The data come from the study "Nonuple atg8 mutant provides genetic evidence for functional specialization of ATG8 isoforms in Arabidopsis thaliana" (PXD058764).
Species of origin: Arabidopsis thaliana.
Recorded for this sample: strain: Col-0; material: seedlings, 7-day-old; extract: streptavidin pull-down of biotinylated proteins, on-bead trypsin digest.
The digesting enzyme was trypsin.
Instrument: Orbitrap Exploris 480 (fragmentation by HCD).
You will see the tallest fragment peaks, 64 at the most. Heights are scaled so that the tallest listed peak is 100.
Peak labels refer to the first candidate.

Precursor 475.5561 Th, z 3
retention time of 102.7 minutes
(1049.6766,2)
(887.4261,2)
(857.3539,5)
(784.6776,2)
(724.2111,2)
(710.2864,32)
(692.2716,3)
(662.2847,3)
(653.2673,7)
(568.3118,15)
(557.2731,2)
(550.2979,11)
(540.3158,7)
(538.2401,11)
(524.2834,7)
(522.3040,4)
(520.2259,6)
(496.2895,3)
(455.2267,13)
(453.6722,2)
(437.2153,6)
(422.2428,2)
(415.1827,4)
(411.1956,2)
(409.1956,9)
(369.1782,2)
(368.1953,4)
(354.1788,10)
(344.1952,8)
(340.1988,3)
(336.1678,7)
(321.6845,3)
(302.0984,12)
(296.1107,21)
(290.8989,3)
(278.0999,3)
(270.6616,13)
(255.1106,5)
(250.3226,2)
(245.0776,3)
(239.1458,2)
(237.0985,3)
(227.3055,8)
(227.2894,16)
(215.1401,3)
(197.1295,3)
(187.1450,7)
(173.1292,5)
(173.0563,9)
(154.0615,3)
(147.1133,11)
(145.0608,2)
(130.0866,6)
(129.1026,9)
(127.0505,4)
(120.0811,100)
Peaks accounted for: 120.08 Imm-F, 129.10 y1-H2O+, 130.09 y1-NH3+, 145.06 internal-GD-CO, 147.11 y1+, 173.06 internal-GD, 173.13 a2+, 187.15 internal-TL-CO, 197.13 internal-TL-H2O, 215.14 internal-TL, 237.10 internal-H[+15.9949]T-H2O, 245.08 internal-DE, 255.11 internal-H[+15.9949]T, 278.10 y2-H2O+, 296.11 y2+, 302.10 internal-GDE, 336.17 b3-H2O+, 354.18 b3+, 368.20 internal-LH[+15.9949]T, 409.20 y3+, 415.18 internal-GDEL, 437.22 b4-H2O+, 455.23 b4+, 520.23 y4-H2O+, 538.24 y4+, 540.32 a5+, 550.30 b5-H2O+, 568.31 b5+, 653.27 y5+, 692.27 y6-H2O+, 710.29 y6+, 857.35 y7+, 887.43 b8+
Likeliest peptide: SLH[+15.9949]TLFGDELC[+45.9877]K
Conf.: favoured, 70%
Measured neutral mass: 1423.646 Da